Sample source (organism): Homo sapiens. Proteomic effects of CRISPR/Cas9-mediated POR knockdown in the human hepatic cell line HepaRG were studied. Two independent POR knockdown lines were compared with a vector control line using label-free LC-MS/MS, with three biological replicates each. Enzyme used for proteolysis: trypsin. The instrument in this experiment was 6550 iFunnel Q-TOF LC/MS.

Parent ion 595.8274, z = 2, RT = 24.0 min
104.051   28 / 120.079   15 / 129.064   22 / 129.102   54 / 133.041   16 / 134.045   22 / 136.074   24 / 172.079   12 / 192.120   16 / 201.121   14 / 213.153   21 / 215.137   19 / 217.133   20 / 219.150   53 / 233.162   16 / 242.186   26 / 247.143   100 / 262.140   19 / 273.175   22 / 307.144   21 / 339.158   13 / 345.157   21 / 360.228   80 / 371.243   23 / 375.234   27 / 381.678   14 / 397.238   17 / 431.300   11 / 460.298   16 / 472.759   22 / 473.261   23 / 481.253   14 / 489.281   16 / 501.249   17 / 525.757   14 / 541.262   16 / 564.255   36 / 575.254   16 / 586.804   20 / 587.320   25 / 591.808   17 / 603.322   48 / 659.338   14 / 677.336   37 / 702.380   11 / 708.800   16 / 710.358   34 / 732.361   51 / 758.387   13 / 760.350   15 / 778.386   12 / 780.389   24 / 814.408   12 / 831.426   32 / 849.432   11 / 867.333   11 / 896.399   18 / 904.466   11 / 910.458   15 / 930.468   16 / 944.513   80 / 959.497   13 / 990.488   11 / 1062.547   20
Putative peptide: FVLVENGGVTR (prob. 0.99)
Modified residues: none
Molecular formula: C53H87N15O16
Calculated monoisotopic mass: 1189.6455 Da
Precursor mass error: -4.4 ppm
Bond coverage: 6 of 10
Protein match: Starch-binding domain-containing protein 1 (STBD1, O95210)
Position in protein: 323-333
Neutral mass: 1189.640 Da
Stretches of unproven order: F1-V2, V9-R11
Explained peaks:
  120.079 imm. F
  219.150 a2
  247.143 b2
  360.228 b3
  375.234 y3
  472.759 y9++
  473.261 y9++ isotope
  489.281 y5
  587.320 parent-NH3++
  603.322 y6
  702.380 b6
  732.361 y7
  814.408 y8-NH3
  831.426 y8
  944.513 y9